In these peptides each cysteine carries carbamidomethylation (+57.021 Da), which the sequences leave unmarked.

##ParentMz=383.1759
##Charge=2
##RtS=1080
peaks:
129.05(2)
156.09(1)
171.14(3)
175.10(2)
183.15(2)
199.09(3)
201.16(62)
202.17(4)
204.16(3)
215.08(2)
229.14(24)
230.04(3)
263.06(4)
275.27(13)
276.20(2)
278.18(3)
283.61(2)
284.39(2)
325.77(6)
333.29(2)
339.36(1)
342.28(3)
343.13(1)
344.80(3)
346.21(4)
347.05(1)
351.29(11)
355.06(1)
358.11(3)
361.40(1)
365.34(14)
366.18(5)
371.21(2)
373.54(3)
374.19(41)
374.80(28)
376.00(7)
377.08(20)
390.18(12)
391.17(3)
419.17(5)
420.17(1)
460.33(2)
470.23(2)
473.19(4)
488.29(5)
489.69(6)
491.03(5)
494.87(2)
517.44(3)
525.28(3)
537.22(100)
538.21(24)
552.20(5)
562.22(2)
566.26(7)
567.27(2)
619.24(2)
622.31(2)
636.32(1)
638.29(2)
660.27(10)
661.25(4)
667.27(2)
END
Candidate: DIM[+15.9949]DAGK
P(correct): 0.99
Other contenders: none
Modified residues: oxidation on M3
Error: -0.3 ppm
Matched intensity: 58%
Bonds covered: 4 of 6
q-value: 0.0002
Matched peaks: 129.05 y1-H2O+, 201.16 a2+, 204.16 y2+, 229.14 b2+, 275.27 y3+, 358.11 b3-H2O+, 374.19 p-H2O++, 390.18 y4+, 391.17 y4+ iso1, 473.19 b4-H2O+, 491.03 b4+, 537.22 y5+, 538.21 y5+ iso1, 562.22 b5+

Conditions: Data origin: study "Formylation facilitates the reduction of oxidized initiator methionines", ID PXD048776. The sample originates from Escherichia coli. Recorded for this sample: method: C18 nanoLC, Orbitrap Fusion Lumos, positive mode, DDA CID. Protein cleavage by trypsin. Peptide fragmentation: CID. MS2 resolution: low (0.5 m/z tolerance).